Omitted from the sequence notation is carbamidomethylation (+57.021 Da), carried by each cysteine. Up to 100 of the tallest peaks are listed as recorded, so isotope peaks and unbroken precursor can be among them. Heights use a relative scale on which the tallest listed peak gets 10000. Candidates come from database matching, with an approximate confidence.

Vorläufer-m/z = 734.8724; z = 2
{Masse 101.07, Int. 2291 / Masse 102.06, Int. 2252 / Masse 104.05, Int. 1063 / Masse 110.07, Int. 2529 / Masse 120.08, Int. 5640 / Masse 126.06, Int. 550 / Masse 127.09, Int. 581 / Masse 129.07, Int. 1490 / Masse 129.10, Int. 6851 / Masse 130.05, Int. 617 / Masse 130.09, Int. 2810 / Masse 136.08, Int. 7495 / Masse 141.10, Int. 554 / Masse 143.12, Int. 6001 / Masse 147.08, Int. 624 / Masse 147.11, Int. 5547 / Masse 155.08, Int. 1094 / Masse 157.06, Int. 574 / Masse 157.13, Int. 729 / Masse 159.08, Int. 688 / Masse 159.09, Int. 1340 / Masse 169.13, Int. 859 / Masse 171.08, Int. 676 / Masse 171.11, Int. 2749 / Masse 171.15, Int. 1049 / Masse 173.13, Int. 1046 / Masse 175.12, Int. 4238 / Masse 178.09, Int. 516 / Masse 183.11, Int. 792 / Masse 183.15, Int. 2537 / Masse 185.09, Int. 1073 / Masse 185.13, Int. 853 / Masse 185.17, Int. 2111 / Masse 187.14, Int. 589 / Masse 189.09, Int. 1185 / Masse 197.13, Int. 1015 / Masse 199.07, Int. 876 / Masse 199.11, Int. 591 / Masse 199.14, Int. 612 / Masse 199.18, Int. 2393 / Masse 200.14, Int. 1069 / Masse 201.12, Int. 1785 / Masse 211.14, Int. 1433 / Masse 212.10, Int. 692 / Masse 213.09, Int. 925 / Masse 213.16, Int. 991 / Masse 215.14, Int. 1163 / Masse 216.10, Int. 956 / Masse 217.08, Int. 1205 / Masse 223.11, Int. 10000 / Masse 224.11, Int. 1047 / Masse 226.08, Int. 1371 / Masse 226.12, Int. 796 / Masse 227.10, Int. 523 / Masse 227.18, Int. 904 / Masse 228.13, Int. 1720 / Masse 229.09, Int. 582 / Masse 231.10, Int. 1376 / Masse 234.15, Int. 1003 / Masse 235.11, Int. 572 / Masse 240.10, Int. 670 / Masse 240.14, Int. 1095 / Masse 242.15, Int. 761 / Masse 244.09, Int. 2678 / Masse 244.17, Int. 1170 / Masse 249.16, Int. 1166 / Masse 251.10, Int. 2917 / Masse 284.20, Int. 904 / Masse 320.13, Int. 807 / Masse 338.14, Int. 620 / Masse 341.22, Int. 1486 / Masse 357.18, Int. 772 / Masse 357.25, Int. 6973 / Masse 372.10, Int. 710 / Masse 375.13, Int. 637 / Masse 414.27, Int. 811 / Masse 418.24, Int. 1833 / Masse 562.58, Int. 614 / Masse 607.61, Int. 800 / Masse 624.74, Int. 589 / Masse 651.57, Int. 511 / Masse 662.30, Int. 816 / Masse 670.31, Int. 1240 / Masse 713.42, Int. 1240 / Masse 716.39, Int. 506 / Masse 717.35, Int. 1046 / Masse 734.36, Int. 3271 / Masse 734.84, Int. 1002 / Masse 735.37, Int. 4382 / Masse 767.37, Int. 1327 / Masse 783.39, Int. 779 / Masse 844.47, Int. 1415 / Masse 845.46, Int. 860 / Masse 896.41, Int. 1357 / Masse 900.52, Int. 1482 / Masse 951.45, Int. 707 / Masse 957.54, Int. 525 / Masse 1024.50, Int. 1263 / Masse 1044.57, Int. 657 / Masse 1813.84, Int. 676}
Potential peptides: {"SYSSSLMDQIPIK": "confident"}
Modified residues: none; Formula: C64H105N15O22S; Theoretical neutral mass: 1467.7279 Da; Explained intensity: 33%; Backbone bonds with an ion: 8 of 12; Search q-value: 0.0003; Organism: Homo sapiens; Precursor neutral mass: 1467.730 Da; Residues the ladder does not order: S1-Y2, D8-I10, P11-I12
Identified fragments: y1 147.11 | y3 357.25 | y6 713.42 | y7 844.47 | y8 957.54 | y9 1044.57 | b2 251.10 | b3 338.14 | y1-H2O 129.10 | y1-NH3 130.09 | b3-H2O 320.13 | a2 223.11 | internal MDQ 375.13 | imm. Q 101.07 | imm. M 104.05 | imm. Y 136.08 | a2 13C 224.11

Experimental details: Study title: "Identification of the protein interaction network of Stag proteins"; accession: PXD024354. The analysed material came from Homo sapiens. Experimental condition: strain: HCT116 RAD21-mAID-mClover OsTIR1; material: chromatin-bound protein immunoprecipitate. Cleavage enzyme: trypsin. Spectrometer: Q Exactive. Processing: isotope clusters collapsed and converted to charge 1; other peaks left as measured.